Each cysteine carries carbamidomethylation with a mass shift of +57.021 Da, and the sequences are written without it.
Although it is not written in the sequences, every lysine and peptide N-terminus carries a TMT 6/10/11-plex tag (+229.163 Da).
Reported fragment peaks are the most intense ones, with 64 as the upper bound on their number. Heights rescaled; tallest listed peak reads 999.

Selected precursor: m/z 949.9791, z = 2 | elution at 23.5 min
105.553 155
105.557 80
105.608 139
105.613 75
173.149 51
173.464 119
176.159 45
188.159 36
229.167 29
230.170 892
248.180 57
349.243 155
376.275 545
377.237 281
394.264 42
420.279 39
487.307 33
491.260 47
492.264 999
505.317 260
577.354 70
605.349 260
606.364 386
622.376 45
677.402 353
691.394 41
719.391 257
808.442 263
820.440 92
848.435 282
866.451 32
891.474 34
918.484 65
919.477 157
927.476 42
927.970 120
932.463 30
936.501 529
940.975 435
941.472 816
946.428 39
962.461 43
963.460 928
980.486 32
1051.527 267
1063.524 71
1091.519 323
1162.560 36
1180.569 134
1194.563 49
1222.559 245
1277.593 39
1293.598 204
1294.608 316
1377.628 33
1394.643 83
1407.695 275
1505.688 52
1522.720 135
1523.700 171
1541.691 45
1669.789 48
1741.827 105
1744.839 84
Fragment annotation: intact tag (230.17), a1 (349.24), y1 (376.28), b1 (377.24), y2-H2O (487.31), b2 (492.26), y2 (505.32), a3 (577.35), b3 (605.35), y3 (606.36), y4 (677.40), a4 (691.39), b4 (719.39), y5 (808.44), a5 (820.44), b5 (848.44), y6-H2O (918.48), y6-NH3 (919.48), y6 (936.50), p-H2O^2 (940.98), p-NH3^2 (941.47), b6-NH3 (946.43), b6 (963.46), y7 (1051.53), a7 (1063.52), b7 (1091.52), y8-H2O (1162.56), y8 (1180.57), a8 (1194.56), b8 (1222.56), y9-NH3 (1277.59), b9 (1293.60), y9 (1294.61), b10-NH3 (1377.63), b10 (1394.64), y10 (1407.70), b11-H2O (1505.69), y11 (1522.72)
Possible peptides:
* FDLNEDQMATEK [99%]
Chemical formula: C76[13C]8H133N17[15N]2O28S
Monoisotopic mass: 1897.9497 Da
Bonds covered: 11 of 11
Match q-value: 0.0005
Taxon: Chaetomium thermophilum

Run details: Sample source (organism): Thermochaetoides thermophila. The proteins underwent trypsin digestion. How were the spectra acquired? On Q Exactive Plus, using HCD.